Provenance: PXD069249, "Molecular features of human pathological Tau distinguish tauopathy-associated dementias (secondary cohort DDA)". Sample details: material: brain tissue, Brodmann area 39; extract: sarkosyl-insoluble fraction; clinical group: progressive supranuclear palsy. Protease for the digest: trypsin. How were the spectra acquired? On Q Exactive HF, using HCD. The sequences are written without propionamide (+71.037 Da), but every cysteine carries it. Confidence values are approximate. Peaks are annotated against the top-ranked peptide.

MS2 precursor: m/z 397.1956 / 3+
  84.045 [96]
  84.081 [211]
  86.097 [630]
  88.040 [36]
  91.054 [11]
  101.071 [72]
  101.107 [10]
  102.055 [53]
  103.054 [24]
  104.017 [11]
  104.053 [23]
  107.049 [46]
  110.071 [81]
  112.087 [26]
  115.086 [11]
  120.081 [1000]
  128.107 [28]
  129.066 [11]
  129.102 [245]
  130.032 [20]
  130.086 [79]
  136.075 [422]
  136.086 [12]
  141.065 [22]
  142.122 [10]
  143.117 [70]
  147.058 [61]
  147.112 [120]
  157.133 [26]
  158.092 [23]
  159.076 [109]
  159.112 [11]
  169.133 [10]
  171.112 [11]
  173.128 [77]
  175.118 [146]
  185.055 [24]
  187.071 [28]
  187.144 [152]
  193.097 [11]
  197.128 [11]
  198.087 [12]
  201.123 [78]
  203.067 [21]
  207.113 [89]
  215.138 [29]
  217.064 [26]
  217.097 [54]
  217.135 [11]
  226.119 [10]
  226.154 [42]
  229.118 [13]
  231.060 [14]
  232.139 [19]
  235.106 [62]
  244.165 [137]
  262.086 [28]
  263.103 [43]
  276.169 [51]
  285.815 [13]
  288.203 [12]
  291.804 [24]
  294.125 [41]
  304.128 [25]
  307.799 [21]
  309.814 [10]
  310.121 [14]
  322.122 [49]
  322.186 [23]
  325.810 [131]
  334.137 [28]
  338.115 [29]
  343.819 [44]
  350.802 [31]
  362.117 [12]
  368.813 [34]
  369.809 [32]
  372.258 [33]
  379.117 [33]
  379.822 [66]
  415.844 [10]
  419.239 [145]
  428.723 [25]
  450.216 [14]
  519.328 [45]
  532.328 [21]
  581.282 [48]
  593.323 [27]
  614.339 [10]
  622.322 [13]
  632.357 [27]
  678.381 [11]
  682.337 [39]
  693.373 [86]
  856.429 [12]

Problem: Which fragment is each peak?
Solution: 147.112 -> y1 +K, 244.165 -> y2 +P, 372.258 -> y3 +K, 519.328 -> y4 +F, 693.373 -> y5 +C, 856.429 -> y6 +Y, 428.723 -> y6^2, 263.103 -> b2 +FD, 334.137 -> b3 +A, 129.102 -> y1-H2O, 130.086 -> y1-NH3, 226.154 -> y2-H2O, 235.106 -> a2, 450.216 -> int CFK, 84.081 -> Imm-K-NH3, 88.040 -> Imm-D, 101.107 -> Imm-K, 120.081 -> Imm-F, 136.075 -> Imm-Y

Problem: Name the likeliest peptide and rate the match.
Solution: FDAYCFKPK
Estimated probability: 0.99
Alternatives: none in contention

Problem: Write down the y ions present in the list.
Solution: y1, y2, y3, y4, y5 and y6.